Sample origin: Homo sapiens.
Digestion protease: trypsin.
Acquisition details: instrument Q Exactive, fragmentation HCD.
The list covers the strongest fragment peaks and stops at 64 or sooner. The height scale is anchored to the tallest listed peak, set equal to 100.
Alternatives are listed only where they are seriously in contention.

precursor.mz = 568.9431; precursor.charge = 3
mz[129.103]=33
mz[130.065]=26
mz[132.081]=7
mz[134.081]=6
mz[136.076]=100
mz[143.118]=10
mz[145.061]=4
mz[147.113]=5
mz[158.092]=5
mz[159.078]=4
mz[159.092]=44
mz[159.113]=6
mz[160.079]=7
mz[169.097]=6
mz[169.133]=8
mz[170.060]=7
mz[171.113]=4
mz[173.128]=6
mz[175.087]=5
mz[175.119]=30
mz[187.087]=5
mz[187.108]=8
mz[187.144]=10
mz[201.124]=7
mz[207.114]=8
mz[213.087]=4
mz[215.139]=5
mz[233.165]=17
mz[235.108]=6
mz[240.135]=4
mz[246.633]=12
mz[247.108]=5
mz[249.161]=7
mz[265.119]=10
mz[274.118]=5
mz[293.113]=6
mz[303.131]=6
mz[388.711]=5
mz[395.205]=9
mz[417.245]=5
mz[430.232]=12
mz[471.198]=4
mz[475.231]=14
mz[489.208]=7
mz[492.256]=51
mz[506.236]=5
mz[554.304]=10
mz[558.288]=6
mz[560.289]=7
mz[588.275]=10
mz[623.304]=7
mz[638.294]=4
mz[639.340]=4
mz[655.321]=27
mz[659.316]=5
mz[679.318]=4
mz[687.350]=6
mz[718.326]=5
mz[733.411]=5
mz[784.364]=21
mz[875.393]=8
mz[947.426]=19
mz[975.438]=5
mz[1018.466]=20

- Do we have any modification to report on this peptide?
  Yes, it has deamidation on Q10.

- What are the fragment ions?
  136.076  Y immonium
492.256  y4
159.092  W immonium
175.119  y1
655.321  y5
784.364  y6
1018.466  y8
947.426  y7
475.231  y4-NH3
246.633  y4^2
265.119  int. YQ[Deamidated]-CO
588.275  b6
143.118  int. VA-CO
395.205  y3
187.108  b2
207.114  int. AY-CO
293.113  int. YQ[Deamidated]
687.350  b7
159.113  a2
303.131  int. SSGA
169.097  b2-H2O
235.108  int. AY
158.092  y1-NH3
638.294  y5-NH3
679.318  y11-NH3^2
145.061  int. SG
171.113  int. VA

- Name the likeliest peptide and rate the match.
  VSSGAWVAYQ[Deamidated]YPGYR (0.99)

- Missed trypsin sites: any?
  It has none.

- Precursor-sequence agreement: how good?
  Computed m/z 568.9387, giving +7.7 ppm error.

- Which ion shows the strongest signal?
  m/z 136.076 is Y immonium: the immonium ion of tyrosine.